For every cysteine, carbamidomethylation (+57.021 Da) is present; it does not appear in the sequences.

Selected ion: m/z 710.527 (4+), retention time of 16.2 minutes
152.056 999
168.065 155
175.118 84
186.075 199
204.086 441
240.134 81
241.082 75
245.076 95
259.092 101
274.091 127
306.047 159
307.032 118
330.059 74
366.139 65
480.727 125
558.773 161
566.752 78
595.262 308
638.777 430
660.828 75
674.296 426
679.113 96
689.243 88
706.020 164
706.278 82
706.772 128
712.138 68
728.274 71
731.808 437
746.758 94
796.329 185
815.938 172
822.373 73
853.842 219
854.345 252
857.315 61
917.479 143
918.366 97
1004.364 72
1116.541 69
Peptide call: EKEDDEEEEDEDASGGDQDQEERR (0.90)
Elemental formula: C107H163N33O58
Monoisotopic mass: 2838.0820 Da
Share of listed intensity explained: 51%
Cleavages seen: 10 of 23
Measured neutral mass: 2838.079 Da
Residues the ladder does not order: E1-E8, G16-D17, Q18-R23
Ions assigned:
  175.118 y1
  480.727 y7++
  566.752 y9++
  595.262 y10++
  638.777 y11++
  674.296 y12++
  731.808 y13++
  796.329 y14++
  853.842 y15++
  918.366 y16++
  1004.364 b8
  689.243 b11++
  746.758 b12++
  240.134 b2-H2O
  728.274 b6-H2O
  857.315 b7-H2O
  706.020 p-H2O++++
  241.082 EE-H2O internal
  245.076 ED internal
  259.092 EE internal
  854.345 y15++ M+1

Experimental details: Proteolysis was carried out with trypsin. Peptide fragmentation: HCD.